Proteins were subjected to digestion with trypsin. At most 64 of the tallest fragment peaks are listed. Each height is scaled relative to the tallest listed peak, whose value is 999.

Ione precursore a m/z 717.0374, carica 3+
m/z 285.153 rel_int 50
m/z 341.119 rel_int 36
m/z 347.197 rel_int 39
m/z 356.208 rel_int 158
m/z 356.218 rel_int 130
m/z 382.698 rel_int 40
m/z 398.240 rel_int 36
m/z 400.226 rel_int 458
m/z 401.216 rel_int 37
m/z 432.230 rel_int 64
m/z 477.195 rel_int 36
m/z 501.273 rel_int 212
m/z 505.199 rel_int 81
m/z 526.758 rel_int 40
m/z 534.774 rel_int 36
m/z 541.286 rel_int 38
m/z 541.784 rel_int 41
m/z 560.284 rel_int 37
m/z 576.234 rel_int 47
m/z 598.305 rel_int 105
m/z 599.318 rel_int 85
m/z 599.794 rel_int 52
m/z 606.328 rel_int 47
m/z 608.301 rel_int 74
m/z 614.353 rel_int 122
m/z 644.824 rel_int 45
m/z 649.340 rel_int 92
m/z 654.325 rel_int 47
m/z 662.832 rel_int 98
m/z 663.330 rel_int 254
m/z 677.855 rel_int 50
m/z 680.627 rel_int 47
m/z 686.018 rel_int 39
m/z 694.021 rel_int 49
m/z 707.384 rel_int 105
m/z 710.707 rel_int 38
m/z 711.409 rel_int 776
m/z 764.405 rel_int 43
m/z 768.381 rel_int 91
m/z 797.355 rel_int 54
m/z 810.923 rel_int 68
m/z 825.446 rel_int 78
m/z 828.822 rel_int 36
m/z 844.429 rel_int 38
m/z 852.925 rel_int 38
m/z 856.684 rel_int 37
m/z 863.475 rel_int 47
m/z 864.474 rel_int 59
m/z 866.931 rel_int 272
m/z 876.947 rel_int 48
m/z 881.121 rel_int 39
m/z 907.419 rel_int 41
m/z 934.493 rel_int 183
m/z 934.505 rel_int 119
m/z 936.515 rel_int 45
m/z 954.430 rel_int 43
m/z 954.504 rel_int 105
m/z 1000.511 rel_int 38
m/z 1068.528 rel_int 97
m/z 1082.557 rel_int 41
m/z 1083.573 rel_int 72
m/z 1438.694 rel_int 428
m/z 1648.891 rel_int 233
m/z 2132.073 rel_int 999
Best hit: NAVLHATGVAFNENPLTPQR
Match confidence: 0.99
Mods: none; Elemental formula: C94H149N29O29; Error: -8.0 ppm; Intensity explained: 55%; Backbone bonds with an ion: 14 of 19; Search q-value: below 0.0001; Order not fixed by the main ion series: N1-V3, H5-A6, P18-R20
Marked peaks: 400.226 y3, 501.273 y4, 614.353 y5, 711.409 y6, 356.208 y6²⁺, 825.446 y7, 954.504 y8, 1068.528 y9, 534.774 y9²⁺, 608.301 y10²⁺, 285.153 b3, 398.240 b4, 606.328 b6, 707.384 b7, 764.405 b8, 382.698 b8²⁺, 863.475 b9, 432.230 b9²⁺, 934.505 b10, 541.286 b11²⁺, 598.305 b12²⁺, 662.832 b13²⁺, 1438.694 b14, 768.381 b15²⁺, 347.197 y6-H2O²⁺, 599.794 y10-NH3²⁺, 654.325 b13-NH3²⁺, 866.931 b17-NH3²⁺, 505.199 int. FNEN, 541.784 b11²⁺ 13C